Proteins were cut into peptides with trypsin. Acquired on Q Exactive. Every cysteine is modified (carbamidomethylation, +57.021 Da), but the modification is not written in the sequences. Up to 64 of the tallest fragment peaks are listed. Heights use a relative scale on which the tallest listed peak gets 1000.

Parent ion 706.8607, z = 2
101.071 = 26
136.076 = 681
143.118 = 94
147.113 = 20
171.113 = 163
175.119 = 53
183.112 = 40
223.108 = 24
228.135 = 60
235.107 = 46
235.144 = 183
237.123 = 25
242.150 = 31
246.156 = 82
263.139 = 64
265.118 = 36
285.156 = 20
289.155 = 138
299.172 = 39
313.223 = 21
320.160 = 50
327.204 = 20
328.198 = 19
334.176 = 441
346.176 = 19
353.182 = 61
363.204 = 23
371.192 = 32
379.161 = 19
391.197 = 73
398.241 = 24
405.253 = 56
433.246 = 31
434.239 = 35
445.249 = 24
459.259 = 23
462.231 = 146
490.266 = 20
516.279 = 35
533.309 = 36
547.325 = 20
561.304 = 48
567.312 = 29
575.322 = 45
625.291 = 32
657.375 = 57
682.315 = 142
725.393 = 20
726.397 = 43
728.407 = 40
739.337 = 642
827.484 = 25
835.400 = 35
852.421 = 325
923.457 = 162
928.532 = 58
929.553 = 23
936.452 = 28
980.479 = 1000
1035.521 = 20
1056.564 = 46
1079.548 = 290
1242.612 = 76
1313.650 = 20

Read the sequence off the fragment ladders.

Since the precursor at m/z 706.8607 has charge 2+, its neutral mass is 1411.707 Da.

y series read C-terminus first; origin at water plus a proton (19.018):
y1 175.119: +156.101 = R
y2 246.156: +71.037 = A
y4 462.231: +216.075 = tentatively D + T, or E + S, order unknown
y5 625.291: +163.060 = Y
y6 682.315: +57.024 = G
y7 739.337: +57.022 = G
y8 852.421: +113.084 = L/I
y9 923.457: +71.036 = A
y10 980.479: +57.022 = G
y11 1079.548: +99.069 = V
y12 1242.612: +163.064 = Y
y13 1313.650: +71.038 = A
Remainder from the last y ion to MH+: 99.06 = V

Reading from the N-terminal end, the b series starts at a proton (1.007):
b2 171.113: +170.106 = tentatively A + V, or G + L/I, order unknown
b3 334.176: +163.063 = Y
b4 433.246: +99.070 = V
b5 490.266: +57.020 = G
b6 561.304: +71.038 = A

Reading, N- to C-terminus: VAYVGALGGY(216.075 Da)AR (unresolved stretches are given as masses). Leu and Ile weigh the same, so both are written L.

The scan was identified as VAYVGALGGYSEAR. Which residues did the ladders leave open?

Gap 216.075 -> SE (216.075)
Whole peptide: calculated 1411.710 Da, measured 1411.707.

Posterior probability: 0.99
Annotated peaks:
- y10, 980.479
- immonium Y, 136.076
- y7, 739.337
- b3, 334.176
- y8, 852.421
- y11, 1079.548
- internal YV-CO, 235.144
- b2, 171.113
- y9, 923.457
- y4, 462.231
- y6, 682.315
- a2, 143.118
- y2, 246.156
- y12, 1242.612
- internal AYVG, 391.197
- internal YV, 263.139
- internal VGA, 228.135
- y1, 175.119
- internal YVG, 320.160
- b6, 561.304
- internal AY, 235.107
- internal GALG, 299.172
- a6, 533.309
- y8-NH3, 835.400
- y5, 625.291
- b4, 433.246
- internal GAL, 242.150
- b5, 490.266
- y13, 1313.650